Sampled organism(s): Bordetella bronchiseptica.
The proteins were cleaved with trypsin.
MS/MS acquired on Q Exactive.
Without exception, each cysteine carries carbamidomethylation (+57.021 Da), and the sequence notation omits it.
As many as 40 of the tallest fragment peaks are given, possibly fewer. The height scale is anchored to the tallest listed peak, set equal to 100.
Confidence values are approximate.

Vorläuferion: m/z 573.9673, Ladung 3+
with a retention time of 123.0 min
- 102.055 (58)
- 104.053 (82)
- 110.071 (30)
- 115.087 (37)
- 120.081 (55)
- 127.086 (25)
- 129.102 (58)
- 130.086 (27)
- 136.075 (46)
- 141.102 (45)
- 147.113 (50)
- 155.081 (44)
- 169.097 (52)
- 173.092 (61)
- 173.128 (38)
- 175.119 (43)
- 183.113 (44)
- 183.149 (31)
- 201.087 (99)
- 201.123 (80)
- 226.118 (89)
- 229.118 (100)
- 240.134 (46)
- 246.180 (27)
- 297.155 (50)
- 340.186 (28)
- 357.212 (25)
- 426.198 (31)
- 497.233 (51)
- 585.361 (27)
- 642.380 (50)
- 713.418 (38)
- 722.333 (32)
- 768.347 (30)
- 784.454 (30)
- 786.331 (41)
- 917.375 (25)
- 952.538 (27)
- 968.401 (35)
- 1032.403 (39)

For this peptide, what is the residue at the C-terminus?
Lysine (K).

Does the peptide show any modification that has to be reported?
None to report.

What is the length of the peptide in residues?
Length: 18 residues.

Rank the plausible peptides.
AEAPQAEAPAAAGPIEVK
Confidence: very strong, 99%
Other contenders: none close

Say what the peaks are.
102.055 = immonium E | 129.102 = y1-H2O | 130.086 = y1-NH3 | 147.113 = y1 | 173.092 = a2 | 201.087 = b2 | 226.118 = AGP internal | 240.134 = APA internal | 246.180 = y2 | 297.155 = APQ internal | 340.186 = PIE internal | 357.212 = y7++ | 426.198 = EAPQ internal | 497.233 = b5 | 585.361 = y5 | 642.380 = y6 | 713.418 = y7 | 768.347 = b8 | 784.454 = y8 | 952.538 = y10

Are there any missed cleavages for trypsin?
It has none.

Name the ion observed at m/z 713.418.
The ion at m/z 713.418 is y7, corresponding to the last 7 residues (AGPIEVK), charge 1+.